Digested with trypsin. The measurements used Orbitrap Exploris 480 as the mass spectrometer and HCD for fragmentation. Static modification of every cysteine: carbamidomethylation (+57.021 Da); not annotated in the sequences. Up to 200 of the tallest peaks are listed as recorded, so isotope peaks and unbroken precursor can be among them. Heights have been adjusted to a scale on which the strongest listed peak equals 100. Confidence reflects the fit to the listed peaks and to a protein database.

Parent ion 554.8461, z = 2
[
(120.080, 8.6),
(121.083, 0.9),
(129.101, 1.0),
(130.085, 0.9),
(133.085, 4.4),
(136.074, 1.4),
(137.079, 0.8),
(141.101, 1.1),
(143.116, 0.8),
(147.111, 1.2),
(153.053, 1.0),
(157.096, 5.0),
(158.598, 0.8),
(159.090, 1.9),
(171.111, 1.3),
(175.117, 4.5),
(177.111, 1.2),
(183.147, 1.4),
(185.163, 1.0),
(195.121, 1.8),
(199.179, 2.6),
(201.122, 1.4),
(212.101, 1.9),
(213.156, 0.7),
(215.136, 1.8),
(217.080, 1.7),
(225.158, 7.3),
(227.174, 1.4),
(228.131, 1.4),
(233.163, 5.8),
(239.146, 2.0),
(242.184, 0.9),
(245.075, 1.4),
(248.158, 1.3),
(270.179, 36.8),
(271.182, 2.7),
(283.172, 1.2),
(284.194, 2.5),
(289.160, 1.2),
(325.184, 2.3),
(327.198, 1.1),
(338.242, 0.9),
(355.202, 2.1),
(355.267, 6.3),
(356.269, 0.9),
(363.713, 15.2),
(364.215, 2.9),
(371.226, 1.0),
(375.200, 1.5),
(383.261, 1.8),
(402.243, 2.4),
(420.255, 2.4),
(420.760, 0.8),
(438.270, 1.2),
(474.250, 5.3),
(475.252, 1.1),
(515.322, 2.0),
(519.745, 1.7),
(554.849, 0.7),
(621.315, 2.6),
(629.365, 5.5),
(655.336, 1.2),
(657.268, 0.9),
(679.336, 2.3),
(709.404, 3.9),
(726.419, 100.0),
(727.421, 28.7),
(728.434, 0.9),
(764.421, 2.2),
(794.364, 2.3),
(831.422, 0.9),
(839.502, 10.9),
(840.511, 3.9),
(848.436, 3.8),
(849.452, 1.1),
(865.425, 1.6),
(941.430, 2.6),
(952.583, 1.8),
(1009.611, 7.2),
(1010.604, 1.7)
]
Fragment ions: 129.101 a2; 143.116 internal-GL-CO; 157.096 b2; 171.111 internal-GL; 175.117 y1; 199.179 internal-LL-CO; 212.101 internal-PN; 227.174 internal-LL; 228.131 internal-NL; 242.184 a3; 270.179 b3; 271.182 b3 M+1; 284.194 internal-GLL; 289.160 y2; 325.184 internal-LPN; 355.202 y6-NH3++; 355.267 a4; 356.269 a4 M+1; 363.713 y6++; 364.215 y6++ M+1; 383.261 b4; 402.243 y3; 420.255 y7++; 420.760 y7++ M+1; 438.270 internal-LLPN; 515.322 y4; 629.365 y5; 726.419 y6; 727.421 y6 M+1; 839.502 y7; 840.511 y7 M+1; 952.583 y8; 1009.611 y9
Assignment: VGLLPNLINR
Est. probability: 99%
Modified residues: none; Formula: C50H89N15O13; Mass error: +1.1 ppm; Bond coverage: 9 of 9; Order taken from the database: none